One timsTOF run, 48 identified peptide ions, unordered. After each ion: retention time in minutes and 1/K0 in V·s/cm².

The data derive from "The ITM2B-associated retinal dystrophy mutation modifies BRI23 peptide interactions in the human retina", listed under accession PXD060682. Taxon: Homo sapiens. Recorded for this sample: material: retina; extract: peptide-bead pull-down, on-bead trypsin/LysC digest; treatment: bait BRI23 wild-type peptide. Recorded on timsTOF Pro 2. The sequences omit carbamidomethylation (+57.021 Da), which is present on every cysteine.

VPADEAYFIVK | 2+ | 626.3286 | 30.6 min | 0.952
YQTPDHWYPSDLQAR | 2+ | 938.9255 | 26.4 min | 1.118
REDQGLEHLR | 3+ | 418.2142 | 9.3 min | 0.756
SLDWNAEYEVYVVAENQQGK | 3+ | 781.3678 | 38.8 min | 1.013
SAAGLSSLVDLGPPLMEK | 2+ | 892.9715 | 41.2 min | 1.138
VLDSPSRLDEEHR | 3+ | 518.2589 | 10.8 min | 0.812
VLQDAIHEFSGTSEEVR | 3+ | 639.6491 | 26.3 min | 0.928
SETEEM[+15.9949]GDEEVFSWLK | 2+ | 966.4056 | 40.5 min | 1.151
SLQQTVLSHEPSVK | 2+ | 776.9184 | 21.4 min | 1.060
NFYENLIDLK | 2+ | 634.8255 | 37.3 min | 0.992
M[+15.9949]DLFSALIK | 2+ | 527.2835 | 38.3 min | 0.859
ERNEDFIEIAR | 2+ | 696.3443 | 22.6 min | 1.004
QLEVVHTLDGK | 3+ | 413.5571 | 18.3 min | 0.755
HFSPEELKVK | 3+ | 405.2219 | 15.5 min | 0.750
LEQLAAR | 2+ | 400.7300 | 10.1 min | 0.753
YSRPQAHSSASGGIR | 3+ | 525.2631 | 6.2 min | 0.753
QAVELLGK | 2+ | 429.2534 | 17.9 min | 0.779
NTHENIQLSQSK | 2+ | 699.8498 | 8.8 min | 0.966
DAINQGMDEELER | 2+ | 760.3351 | 21.2 min | 1.025
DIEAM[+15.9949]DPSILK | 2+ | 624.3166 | 22.8 min | 0.928
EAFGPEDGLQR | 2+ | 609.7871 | 18.4 min | 0.933
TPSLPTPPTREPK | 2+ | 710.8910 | 16.8 min | 0.991
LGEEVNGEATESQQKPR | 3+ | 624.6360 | 9.2 min | 0.910
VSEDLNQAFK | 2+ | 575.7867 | 18.5 min | 0.902
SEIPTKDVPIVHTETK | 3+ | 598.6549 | 17.4 min | 0.881
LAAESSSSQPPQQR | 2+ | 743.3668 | 7.1 min | 0.975
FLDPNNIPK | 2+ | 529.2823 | 22.9 min | 0.863
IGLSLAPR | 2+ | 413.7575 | 20.7 min | 0.779
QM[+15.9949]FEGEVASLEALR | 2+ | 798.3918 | 36.7 min | 1.040
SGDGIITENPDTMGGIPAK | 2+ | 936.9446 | 26.0 min | 1.136
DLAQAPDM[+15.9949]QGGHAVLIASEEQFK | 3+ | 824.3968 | 32.5 min | 1.070
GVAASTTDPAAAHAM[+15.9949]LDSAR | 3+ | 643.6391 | 20.7 min | 0.932
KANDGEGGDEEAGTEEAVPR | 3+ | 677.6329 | 9.7 min | 0.941
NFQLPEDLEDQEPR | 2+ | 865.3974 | 32.1 min | 1.080
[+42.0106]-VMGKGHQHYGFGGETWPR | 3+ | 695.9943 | 21.2 min | 0.948
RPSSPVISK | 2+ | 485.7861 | 7.2 min | 0.811
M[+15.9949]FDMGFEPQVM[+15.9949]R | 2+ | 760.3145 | 36.3 min | 1.005
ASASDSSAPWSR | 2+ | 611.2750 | 14.0 min | 0.896
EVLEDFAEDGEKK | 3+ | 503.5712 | 20.1 min | 0.807
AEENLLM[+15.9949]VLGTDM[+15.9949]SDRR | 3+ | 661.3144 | 40.8 min | 0.919
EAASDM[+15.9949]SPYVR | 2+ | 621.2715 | 15.9 min | 0.901
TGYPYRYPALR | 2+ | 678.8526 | 20.5 min | 0.980
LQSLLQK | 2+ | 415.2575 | 15.9 min | 0.771
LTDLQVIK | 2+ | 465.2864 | 21.8 min | 0.816
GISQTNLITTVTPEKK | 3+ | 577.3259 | 23.3 min | 0.846
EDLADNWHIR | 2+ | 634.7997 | 24.3 min | 0.947
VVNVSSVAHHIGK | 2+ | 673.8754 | 15.3 min | 1.017
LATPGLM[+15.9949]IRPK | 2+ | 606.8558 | 19.5 min | 0.969